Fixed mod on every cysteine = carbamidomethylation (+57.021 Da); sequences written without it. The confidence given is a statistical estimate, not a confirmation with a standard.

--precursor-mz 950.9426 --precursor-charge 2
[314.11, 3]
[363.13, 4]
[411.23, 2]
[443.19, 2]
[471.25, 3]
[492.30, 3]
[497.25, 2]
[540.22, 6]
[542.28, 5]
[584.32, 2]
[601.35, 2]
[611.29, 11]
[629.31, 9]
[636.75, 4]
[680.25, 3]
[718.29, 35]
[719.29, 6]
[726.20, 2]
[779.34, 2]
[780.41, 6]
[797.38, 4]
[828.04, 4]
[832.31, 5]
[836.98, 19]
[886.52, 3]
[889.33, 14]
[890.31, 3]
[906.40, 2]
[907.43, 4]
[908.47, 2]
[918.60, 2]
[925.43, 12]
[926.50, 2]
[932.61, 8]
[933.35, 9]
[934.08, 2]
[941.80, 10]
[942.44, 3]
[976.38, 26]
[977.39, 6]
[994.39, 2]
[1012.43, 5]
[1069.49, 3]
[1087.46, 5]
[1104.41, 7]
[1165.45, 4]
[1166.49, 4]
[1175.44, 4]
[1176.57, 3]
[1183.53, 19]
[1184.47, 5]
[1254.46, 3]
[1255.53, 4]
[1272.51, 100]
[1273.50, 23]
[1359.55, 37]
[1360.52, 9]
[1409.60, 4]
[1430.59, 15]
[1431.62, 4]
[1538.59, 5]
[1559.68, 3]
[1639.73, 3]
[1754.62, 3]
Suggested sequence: VELEASPAQSGNPEETDK
Conf.: almost certain, 99%
Modified residues: none; Theoretical neutral mass: 1899.8698 Da; Share of listed intensity explained: 89%; Cleavages seen: 15 of 17; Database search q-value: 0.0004; Neutral mass: 1899.871 Da; Cleavage: one end was not made by the enzyme
Annotation:
- a(3), 314.11
- y(3), 363.13
- a(4), 443.19
- b(4), 471.25
- y(4), 492.30
- b(5), 542.28
- a(6), 601.35
- b(6)-H2O, 611.29
- b(6), 629.31
- y(12)^2+, 636.75
- y(13)^2+, 680.25
- y(6), 718.29
- y(6) iso1, 719.29
- b(7), 726.20
- b(8)-H2O, 779.34
- b(8), 797.38
- y(7), 832.31
- y(16)^2+, 836.98
- y(8), 889.33
- y(8) iso1, 890.31
- b(9)-H2O, 907.43
- b(9), 925.43
- b(9) iso1, 926.50
- parent-H2O^2+, 941.80
- y(9), 976.38
- y(9) iso1, 977.39
- b(10)-H2O, 994.39
- b(10), 1012.43
- b(11), 1069.49
- y(10)-NH3, 1087.46
- y(10), 1104.41
- b(12)-H2O, 1165.45
- y(11), 1175.44
- y(11) iso1, 1176.57
- b(12), 1183.53
- b(12) iso1, 1184.47
- y(12)-H2O, 1254.46
- y(12)-NH3, 1255.53
- y(12), 1272.51
- y(12) iso1, 1273.50
- y(13), 1359.55
- y(13) iso1, 1360.52
- b(14), 1409.60
- y(14), 1430.59
- y(14) iso1, 1431.62
- b(15), 1538.59
- y(15), 1559.68
- b(16), 1639.73
- b(17), 1754.62

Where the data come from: How were the spectra acquired? On Orbitrap Fusion ETD, using CID. Fragments were measured at unit resolution, so match them within 0.5 m/z. No biological sample was used; the peptides were synthesised.